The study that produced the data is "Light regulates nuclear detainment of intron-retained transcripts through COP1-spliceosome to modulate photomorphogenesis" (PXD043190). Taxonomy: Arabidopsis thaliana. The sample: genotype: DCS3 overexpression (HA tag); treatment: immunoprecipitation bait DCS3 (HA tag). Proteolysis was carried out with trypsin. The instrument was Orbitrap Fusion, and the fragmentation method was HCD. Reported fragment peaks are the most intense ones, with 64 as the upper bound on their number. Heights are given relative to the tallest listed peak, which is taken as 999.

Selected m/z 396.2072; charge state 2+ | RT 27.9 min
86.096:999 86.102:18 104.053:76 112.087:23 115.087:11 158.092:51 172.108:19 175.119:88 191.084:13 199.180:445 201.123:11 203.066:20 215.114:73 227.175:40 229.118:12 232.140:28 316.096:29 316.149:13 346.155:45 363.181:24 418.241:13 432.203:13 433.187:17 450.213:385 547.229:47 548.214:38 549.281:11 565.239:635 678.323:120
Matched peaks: 86.10 (L/I immonium), 565.24 (y5), 199.18 (a2), 450.21 (y4), 678.32 (y6), 175.12 (y1), 104.05 (M immonium), 215.11 (y2-NH3), 158.09 (y1-NH3), 547.23 (y5-H2O), 346.16 (y3-NH3), 227.18 (b2), 548.21 (y5-NH3), 232.14 (y2), 363.18 (y3), 112.09 (R-NH3 immonium), 203.07 (internal DS), 433.19 (y4-NH3), 432.20 (y4-H2O), 316.15 (internal IDS), 229.12 (internal ID), 201.12 (internal ID-CO)
Proposed sequence: LIDSMGR
Reliability: 0.99
Molecular formula: C32H58N10O11S
Explained intensity: 97%
Bonds covered: 6 of 6
Observed mass: 790.400 Da